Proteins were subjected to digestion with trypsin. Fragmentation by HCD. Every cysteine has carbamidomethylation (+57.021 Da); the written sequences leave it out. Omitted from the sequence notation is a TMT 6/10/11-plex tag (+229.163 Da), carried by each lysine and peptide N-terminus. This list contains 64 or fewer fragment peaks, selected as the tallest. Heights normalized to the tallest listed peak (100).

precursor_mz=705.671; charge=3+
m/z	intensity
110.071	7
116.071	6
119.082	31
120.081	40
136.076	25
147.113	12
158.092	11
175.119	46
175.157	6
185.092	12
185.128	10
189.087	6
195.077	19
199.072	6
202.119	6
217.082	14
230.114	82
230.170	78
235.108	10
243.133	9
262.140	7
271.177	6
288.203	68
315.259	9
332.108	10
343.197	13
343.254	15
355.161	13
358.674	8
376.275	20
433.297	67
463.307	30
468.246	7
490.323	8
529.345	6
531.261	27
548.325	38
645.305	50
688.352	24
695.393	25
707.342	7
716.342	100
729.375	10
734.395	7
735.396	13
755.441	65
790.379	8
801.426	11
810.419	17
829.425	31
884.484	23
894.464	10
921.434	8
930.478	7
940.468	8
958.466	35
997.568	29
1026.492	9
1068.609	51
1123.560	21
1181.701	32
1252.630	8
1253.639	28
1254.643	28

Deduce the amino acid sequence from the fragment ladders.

Precursor neutral mass is 2113.991 Da (m/z 705.671, charge state 3+).

From a start of water plus a proton (19.018), the y ions read from the C-terminal end:
y1 376.275: +357.257 = K(+229.16)
y2 433.297: +57.022 = G
y3 548.325: +115.028 = D
y4 695.393: +147.068 = F
y5 810.419: +115.026 = D
y7 1026.492: +216.073 = a gap that could be D + T, or E + S
From the end of the y ladder to the whole peptide (MH+): 1088.51 = residues not identified by this step

b-ion ladder, read starting at the N-terminus, from a single proton (1.007):
b ion 531.261: +530.254 = a gap that could be D + W, after taking off the terminal +229.16
b ion 645.305: +114.044 = N
b ion 716.342: +71.037 = A
b ion 829.425: +113.083 = L/I
b ion 958.466: +129.041 = E

The complement of y 1026.492 lies 131.05 from b 958.466: M

These singly charged ions give only part of the sequence: (530.254 Da)NALEM(216.073 Da)DFDGK. L stands for leucine or isoleucine, which have the same mass.

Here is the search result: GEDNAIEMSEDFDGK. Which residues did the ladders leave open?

530.254: [TMT6plex]-GED, 530.254 by calculation
216.073: SE, 216.075 by calculation
The peptide's calculated mass is 2113.988 Da.

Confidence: 0.99
Explained peaks:
120.08,immonium F
230.17,intact tag
332.11,int SED
376.28,y1+
433.30,y2+
531.26,b3+
548.33,y3+
645.31,b4+
695.39,y4+
716.34,b5+
801.43,a6+
810.42,y5+
829.43,b6+
930.48,a7+
958.47,b7+
1026.49,y7+